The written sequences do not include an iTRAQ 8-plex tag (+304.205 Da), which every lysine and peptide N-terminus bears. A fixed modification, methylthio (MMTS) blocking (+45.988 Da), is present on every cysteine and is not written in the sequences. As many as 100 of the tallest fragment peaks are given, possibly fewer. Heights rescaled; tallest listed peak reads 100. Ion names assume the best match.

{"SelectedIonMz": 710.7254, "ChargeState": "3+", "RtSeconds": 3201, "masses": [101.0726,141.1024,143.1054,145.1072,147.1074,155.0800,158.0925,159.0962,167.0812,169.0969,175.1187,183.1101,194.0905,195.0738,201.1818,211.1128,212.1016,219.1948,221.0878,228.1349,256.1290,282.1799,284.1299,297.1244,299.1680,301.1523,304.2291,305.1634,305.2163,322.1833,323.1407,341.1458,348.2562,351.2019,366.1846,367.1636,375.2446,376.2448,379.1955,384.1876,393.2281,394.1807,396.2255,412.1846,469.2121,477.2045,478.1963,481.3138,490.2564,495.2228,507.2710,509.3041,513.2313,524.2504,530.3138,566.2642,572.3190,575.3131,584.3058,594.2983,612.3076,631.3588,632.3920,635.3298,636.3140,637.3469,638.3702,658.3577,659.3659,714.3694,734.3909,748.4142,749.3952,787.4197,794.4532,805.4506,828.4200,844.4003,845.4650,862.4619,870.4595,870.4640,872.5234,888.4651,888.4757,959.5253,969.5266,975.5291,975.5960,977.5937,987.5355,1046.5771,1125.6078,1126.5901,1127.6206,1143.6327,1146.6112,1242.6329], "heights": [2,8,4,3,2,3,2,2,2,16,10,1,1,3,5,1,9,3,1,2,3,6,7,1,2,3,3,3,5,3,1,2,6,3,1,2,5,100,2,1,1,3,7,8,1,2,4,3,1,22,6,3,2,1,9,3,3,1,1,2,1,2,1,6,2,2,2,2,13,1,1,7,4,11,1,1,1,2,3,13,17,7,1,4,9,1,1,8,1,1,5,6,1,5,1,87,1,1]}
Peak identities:
imm(Q) 101.0726
int PA-CO 141.1024
y_1-NH3 158.0925
int PA 169.0969
y_1 175.1187
int LN 228.1349
int PAL 282.1799
y_2-NH3 305.1634
tag ion 305.2163
y_2 322.1833
a_1 348.2562
b_1 376.2448
y_3 393.2281
int PALN 396.2255
int PGEQ 412.1846
y_4 507.2710
int PGEQT 513.2313
b_3 530.3138
y_10^2+ 572.3190
y_5 635.3298
b_4 659.3659
y_6 748.4142
b_5 787.4197
y_7 862.4619
b_6-H2O 870.4640
b_6 888.4757
b_7-H2O 969.5266
y_8 975.5291
b_7 987.5355
y_9 1046.5771
y_10-NH3 1126.5901
y_10 1143.6327
First choice: APGEQTVPALNLQNAFR
Confidence in the match: firm
Modifications: only the fixed ones
Theoretical neutral mass: 2129.1536 Da
Explained intensity: 67%
Taxon: Homo sapiens
Neutral mass: 2129.154 Da
Stretches of unproven order: P2-G3

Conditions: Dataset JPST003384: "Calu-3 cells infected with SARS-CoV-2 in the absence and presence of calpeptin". The sample material stems from Homo sapiens. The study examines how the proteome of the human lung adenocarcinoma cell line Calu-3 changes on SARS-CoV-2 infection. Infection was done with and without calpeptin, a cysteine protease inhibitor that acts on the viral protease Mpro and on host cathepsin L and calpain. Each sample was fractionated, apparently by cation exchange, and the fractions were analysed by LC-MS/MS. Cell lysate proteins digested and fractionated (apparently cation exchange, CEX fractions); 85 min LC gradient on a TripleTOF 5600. Sample details: strain: Calu-3; material: cells. enzyme=trypsin. Instrument for these spectra: TripleTOF 5600.